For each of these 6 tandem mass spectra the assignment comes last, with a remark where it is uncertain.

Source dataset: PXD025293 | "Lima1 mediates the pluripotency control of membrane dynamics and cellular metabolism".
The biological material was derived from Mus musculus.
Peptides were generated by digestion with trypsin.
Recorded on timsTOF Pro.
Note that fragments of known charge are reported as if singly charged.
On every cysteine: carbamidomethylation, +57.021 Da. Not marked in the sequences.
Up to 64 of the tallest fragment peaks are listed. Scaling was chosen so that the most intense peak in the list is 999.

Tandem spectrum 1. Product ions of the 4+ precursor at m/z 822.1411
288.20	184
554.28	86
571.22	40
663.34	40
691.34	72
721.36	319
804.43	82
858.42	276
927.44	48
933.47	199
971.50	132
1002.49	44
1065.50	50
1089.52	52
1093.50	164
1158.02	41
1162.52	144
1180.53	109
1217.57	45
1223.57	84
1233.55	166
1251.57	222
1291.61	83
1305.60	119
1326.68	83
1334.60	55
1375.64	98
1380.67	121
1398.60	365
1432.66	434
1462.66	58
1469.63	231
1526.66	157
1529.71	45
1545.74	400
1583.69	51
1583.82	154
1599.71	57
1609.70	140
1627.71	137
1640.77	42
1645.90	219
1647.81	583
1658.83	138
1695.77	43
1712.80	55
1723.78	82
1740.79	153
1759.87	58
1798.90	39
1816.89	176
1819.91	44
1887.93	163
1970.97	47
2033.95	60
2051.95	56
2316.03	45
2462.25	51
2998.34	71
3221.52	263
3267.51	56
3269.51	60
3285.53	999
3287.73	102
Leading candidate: GRPGWHIECSAM(+15.99)AGTLLGASMDIHGGGFDLR
Confidence: 99%
Runners-up: -
Matched peaks: 288.20 [y2], 554.28 [b5], 663.34 [a6], 691.34 [b6], 721.36 [y7], 804.43 [b7], 858.42 [y8], 927.44 [b17 2+], 933.47 [b8], 971.50 [y9], 1065.50 [a9], 1093.50 [b9], 1158.02 [b22 2+], 1162.52 [b10-H2O], 1180.53 [b10], 1217.57 [y11], 1223.57 [a11], 1233.55 [b11-H2O], 1251.57 [b11], 1334.60 [b12-CH4SO], 1375.64 [y13], 1398.60 [b12], 1432.66 [y14], 1462.66 [b14-CH4SO], 1469.63 [b13], 1526.66 [b14], 1545.74 [y15], 1599.71 [a15], 1609.70 [b15-H2O], 1627.71 [b15], 1658.83 [y16], 1712.80 [a16], 1723.78 [b16-NH3], 1740.79 [b16], 1759.87 [y17], 1798.90 [y18-H2O], 1816.89 [y18], 1887.93 [y19], 1970.97 [y20-CH4SO], 2051.95 [b20-NH3], 2998.34 [b29], 3285.53 [prec]

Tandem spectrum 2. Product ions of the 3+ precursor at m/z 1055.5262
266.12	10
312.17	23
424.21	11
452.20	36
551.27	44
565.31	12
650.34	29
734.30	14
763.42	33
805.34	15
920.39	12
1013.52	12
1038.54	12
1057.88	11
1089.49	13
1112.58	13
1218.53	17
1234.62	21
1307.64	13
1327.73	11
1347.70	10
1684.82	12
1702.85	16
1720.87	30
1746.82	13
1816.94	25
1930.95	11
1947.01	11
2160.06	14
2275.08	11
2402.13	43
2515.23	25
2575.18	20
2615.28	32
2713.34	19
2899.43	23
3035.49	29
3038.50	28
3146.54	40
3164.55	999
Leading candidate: AGHWVVLDELNLASQSILEGLNACFDHR
Confidence: 99%
Runners-up: -
Matched peaks: 266.12 [b3], 312.17 [y2], 424.21 [a4], 452.20 [b4], 551.27 [b5], 650.34 [b6], 734.30 [y5], 763.42 [b7], 805.34 [y6], 1038.54 [b19 2+], 1089.49 [y9], 1218.53 [y10], 1234.62 [b11], 1307.64 [y23 2+], 1347.70 [b12], 1702.85 [b16-H2O], 1720.87 [b16], 1746.82 [y15], 1930.95 [y17], 1947.01 [b18], 2402.13 [y21], 2515.23 [y22], 2713.34 [y24], 2899.43 [y25], 3164.55 [prec]

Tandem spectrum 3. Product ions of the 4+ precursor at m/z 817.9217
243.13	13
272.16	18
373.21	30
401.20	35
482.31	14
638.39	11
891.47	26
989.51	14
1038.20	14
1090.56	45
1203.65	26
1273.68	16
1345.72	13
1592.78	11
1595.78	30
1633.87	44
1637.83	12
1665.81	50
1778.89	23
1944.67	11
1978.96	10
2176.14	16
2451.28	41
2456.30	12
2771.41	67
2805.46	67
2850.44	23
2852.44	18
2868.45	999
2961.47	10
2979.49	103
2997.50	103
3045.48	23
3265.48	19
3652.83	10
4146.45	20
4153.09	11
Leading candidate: SALEPPDFVHVVAQIAAGM(+15.99)EFLSSHHVVHK
Confidence: 90%
Runners-up: -
Matched peaks: 243.13 [int LE], 272.16 [b3], 373.21 [a4], 401.20 [b4], 482.31 [y4], 989.51 [y18 2+], 1665.81 [y15], 1778.89 [y16], 2176.14 [y20], 2771.41 [y25], 2850.44 [y26-H2O], 2868.45 [y26], 2979.49 [y27-H2O], 2997.50 [y27]

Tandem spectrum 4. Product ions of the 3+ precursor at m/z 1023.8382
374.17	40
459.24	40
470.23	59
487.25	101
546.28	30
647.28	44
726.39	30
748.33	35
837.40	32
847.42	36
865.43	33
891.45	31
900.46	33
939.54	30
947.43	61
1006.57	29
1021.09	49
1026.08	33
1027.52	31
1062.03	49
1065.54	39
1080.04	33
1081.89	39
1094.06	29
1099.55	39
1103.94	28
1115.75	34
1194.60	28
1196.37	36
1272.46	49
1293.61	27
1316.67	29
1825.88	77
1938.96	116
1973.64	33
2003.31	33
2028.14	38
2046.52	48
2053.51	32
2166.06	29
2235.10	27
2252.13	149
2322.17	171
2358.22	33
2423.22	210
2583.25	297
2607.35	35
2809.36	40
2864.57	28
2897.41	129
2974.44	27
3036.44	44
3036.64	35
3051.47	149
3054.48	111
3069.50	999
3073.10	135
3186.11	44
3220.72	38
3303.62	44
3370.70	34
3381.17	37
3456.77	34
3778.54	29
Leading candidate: ATSNICTAQALLANMAAM(+15.99)FAIYHGSQGLK
Confidence: 55%
Runners-up: ATSNICTAQALLANM(+15.99)AAMFAIYHGSQGLK (confidence 35%)
Matched peaks, assuming the first: 374.17 [b4], 470.23 [b5-NH3], 487.25 [b5], 647.28 [b6], 726.39 [y7], 748.33 [b7], 947.43 [b9], 1062.03 [y20 2+], 1825.88 [y17], 1938.96 [y18], 2322.17 [y22], 2423.22 [y23], 2583.25 [y24], 2897.41 [y27], 3069.50 [prec]

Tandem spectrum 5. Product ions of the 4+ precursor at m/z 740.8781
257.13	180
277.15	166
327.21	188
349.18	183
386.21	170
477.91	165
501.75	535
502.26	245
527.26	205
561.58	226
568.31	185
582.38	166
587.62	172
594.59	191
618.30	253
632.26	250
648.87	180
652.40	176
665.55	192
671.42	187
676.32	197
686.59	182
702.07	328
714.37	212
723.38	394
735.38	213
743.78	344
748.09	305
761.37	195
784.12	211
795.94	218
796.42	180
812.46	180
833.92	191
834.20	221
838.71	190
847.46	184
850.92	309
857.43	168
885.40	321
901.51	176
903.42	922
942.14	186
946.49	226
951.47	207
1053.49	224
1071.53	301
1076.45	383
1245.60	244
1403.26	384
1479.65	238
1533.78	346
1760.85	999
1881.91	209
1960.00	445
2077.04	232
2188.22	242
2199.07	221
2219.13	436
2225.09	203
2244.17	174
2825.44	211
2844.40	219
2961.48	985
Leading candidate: HYHGHLSAVYGLDLHPTLDVLVTCSR
Confidence: 60%
Runners-up: -
Matched peaks: 501.75 [b9 2+], 632.26 [b5], 735.38 [y6], 850.92 [b15 2+], 885.40 [b8-H2O], 903.42 [b8]

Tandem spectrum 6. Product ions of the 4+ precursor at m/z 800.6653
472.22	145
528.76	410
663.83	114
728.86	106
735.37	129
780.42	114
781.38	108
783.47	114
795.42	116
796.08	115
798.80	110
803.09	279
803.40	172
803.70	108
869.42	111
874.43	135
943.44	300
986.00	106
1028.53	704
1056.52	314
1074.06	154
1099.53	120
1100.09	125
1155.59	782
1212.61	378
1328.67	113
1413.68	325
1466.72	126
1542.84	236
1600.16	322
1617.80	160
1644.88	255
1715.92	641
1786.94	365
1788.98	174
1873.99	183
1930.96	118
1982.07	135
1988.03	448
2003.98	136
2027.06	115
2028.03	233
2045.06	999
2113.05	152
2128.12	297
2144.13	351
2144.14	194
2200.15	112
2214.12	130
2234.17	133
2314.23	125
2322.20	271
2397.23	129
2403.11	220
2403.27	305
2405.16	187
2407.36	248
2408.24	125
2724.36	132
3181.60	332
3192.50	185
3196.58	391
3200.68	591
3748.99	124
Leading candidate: FYHHTISGIVGNSAATLLTTIEEM(+15.99)HLLSK
Confidence: 90%
Runners-up: -
Matched peaks: 472.22 [b8 2+], 528.76 [b9 2+], 663.83 [b12 2+], 781.38 [b6-H2O], 943.44 [b8], 986.00 [y18-NH3 2+], 1028.53 [a9], 1056.52 [b9], 1155.59 [b10], 1212.61 [b11], 1413.68 [b13], 1466.72 [b14-H2O], 1644.88 [y14], 1715.92 [y15], 1786.94 [y16], 1873.99 [y17], 1988.03 [y18], 2027.06 [y19-H2O], 2028.03 [y19-NH3], 2045.06 [y19], 2144.13 [y20], 2314.23 [y22]